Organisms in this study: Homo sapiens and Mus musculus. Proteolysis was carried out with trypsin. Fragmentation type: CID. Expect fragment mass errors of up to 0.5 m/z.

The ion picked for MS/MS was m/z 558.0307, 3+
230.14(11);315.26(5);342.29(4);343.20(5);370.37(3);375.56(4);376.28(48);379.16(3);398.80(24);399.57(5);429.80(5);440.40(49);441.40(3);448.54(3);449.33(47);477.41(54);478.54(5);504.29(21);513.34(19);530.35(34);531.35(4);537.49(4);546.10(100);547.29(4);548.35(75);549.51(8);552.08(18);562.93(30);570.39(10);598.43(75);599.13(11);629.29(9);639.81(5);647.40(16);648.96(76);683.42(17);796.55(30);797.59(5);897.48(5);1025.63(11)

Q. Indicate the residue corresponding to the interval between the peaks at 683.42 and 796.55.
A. Delta = 113.13; match: leucine or isoleucine (L/I) (residue mass 113.08).

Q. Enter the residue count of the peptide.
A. 11 residues.

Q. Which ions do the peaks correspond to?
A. 648.96 (b10++); 598.43 (b9++); 548.35 (y3+); 477.41 (y2+); 440.40 (b6-H2O++); 376.28 (y1+); 449.33 (b6++); 530.35 (y3-H2O+); 562.93 (b8++); 796.55 (b5+); 398.80 (b5++); 504.29 (b7-H2O++); 513.34 (b7++); 683.42 (b4+); 647.40 (y4+); 1025.63 (b7+); 570.39 (b3+); 549.51 (y3+ M+1); 897.48 (b6+); 797.59 (b5+ M+1); 639.81 (b10-H2O++); 343.20 (b1+); 315.26 (a1+); 429.80 (y6-H2O++); 478.54 (y2+ M+1); 379.16 (y5-H2O++)

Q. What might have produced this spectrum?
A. (tmt)-IQVLLTQVATK(tmt)
Posterior probability: 99%

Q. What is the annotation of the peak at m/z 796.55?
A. m/z 796.55 is b5+: the first 5 residues (IQVLL), charge 1+.

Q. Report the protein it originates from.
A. Tripartite motif-containing protein 10 (Trim10, Q9WUH5, Mus musculus), residues 171 to 181.

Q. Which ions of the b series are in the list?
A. b1, b3, b4, b5, b6, b7, b8, b9 and b10.